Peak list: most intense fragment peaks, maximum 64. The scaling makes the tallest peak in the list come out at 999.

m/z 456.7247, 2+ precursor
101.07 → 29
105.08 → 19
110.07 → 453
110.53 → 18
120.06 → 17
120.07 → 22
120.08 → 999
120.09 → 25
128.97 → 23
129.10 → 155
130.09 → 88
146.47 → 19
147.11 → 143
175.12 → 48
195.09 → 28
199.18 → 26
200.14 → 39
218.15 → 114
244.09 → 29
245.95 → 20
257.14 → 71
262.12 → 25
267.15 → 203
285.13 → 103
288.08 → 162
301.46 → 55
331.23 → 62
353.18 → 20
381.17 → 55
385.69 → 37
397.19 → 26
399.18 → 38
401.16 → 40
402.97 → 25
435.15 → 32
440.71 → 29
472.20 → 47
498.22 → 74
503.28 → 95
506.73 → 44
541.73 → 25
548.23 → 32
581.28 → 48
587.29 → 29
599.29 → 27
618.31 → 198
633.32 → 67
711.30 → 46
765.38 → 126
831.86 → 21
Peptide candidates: {"FFDGDLAK": "very strong"}
Formula: C43H61N9O13; Calculated monoisotopic mass: 911.4389 Da; Explained intensity: 59%; Bonds covered: 6 of 7; Stretches of unproven order: G4-D5
Fragment ions:
y(1)	147.11
y(2)	218.15
y(3)	331.23
y(5)	503.28
y(6)	618.31
y(7)	765.38
y(1)-H2O	129.10
y(1)-NH3	130.09
y(2)-H2O	200.14
a(2)	267.15
internal DGD	288.08
internal DGDL	401.16
internal FDGD	435.15
immonium F	120.08

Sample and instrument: Source species: Sus scrofa domesticus. Cleaved with trypsin. Mass spectrometer Q Exactive HF, fragmentation HCD.